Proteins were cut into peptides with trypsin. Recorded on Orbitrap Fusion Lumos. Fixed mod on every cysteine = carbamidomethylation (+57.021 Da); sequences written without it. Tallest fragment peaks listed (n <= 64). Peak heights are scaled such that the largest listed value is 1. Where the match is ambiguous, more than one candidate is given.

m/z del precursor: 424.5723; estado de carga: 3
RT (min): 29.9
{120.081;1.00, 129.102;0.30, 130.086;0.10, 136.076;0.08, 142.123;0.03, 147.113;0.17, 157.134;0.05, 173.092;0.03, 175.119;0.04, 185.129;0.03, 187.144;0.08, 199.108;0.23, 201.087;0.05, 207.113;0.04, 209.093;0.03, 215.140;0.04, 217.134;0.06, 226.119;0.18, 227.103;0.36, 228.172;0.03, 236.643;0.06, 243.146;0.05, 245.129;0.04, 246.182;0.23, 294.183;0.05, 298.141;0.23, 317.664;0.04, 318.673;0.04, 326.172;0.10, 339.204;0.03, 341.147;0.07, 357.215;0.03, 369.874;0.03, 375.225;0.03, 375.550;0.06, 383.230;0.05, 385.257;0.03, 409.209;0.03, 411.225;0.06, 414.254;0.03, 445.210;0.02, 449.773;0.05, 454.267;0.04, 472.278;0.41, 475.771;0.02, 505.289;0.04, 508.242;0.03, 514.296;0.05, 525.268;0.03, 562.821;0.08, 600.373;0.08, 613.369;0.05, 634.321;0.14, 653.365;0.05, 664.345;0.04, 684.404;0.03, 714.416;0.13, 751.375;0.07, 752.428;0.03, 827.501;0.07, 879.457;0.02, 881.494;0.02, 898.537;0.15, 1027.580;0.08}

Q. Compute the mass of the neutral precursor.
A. The calculation (m/z − 1.00728) × 3 returns 1270.695 Da.

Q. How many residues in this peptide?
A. The peptide has 11 residues.

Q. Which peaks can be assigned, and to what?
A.
y1: 147.113
y2: 246.182
y3: 375.225
y4: 472.278
y4^2: 236.643
y5: 600.373
y6: 714.416
y7: 827.501
y7^2: 414.254
y8: 898.537
y8^2: 449.773
y9: 1027.580
y9^2: 514.296
y10^2: 562.821
y10^3: 375.550
b2: 245.129
b4: 445.210
y1-H2O: 129.102
y1-NH3: 130.086
y2-H2O: 228.172
y3-H2O: 357.215
y4-H2O: 454.267
y9-H2O^2: 505.289
a2: 217.134
int(AL-CO): 157.134
int(EA-CO): 173.092
int(AL): 185.129
int(PE-CO): 199.108
int(EA): 201.087
int(PE-H2O): 209.093
int(PE): 227.103
int(NK): 243.146
int(PEA): 298.141
int(PEV): 326.172
int(PEAL): 411.225
int(PEALN): 525.268
int(PEALNK): 653.365
imm F: 120.081

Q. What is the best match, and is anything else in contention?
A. {"FPEALNKPEVK": "99%"}